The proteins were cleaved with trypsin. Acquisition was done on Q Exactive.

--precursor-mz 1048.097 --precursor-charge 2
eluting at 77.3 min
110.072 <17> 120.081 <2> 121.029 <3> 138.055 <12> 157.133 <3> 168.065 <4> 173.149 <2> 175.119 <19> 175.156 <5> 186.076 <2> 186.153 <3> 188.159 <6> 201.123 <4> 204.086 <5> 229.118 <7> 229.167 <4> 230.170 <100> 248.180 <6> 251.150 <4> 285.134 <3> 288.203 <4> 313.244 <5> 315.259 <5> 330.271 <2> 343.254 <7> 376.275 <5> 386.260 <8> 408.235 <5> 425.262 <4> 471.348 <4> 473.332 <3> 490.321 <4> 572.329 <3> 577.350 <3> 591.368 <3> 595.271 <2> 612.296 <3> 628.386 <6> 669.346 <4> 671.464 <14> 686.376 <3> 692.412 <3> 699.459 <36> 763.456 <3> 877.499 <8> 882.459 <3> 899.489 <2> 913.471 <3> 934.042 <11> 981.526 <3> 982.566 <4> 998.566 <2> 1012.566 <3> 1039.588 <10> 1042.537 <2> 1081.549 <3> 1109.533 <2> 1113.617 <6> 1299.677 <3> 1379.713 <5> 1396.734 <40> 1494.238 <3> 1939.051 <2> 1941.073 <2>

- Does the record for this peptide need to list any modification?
  Yes, it carries a TMT 6/10/11-plex tag on K4.

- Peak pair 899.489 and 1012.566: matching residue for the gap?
  The gap equals 113.077 and corresponds to leucine or isoleucine (L/I), which has a residue mass of 113.084.

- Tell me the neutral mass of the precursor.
  A neutral mass of 2094.179 Da follows from (m/z − 1.00728) × 2.

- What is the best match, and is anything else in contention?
  - VELK(+229.16)PGETLNVNFHLR, 0.99

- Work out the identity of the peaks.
  175.119 y1 +R
288.203 y2 +L
425.262 y3 +H
572.329 y4 +F
686.376 y5 +N
899.489 y7 +NV
1012.566 y8 +L
1113.617 y9 +T
1299.677 y11 +GE
1396.734 y12 +P
877.499 y13(2+) +K(+229.16)
934.042 y14(2+) +L
998.566 y15(2+) +E
229.118 b2 +VE
699.459 b4 +LK(+229.16)
982.566 b7 +PGE
408.235 y3-17
669.346 y5-17
882.459 y7-17
1379.713 y12-17
201.123 a2
671.464 a4
1039.588 precursor-17(2+)
251.150 int HL
285.134 int FH
471.348 int LK(+229.16)
612.296 int PGETLN
110.072 Imm-H
120.081 Imm-F
230.170 cleaved tag

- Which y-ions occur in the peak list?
  y1, y2, y3, y4, y5, y7, y8, y9, y11, y12, y13, y14 and y15.

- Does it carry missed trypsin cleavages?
  Zero.

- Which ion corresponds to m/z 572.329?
  That's y4 at m/z 572.329, in other words the last 4 residues (FHLR), charge 1+.

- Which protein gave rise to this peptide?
  Complement C3 (C3, Q2UVX4), residues 461 to 476.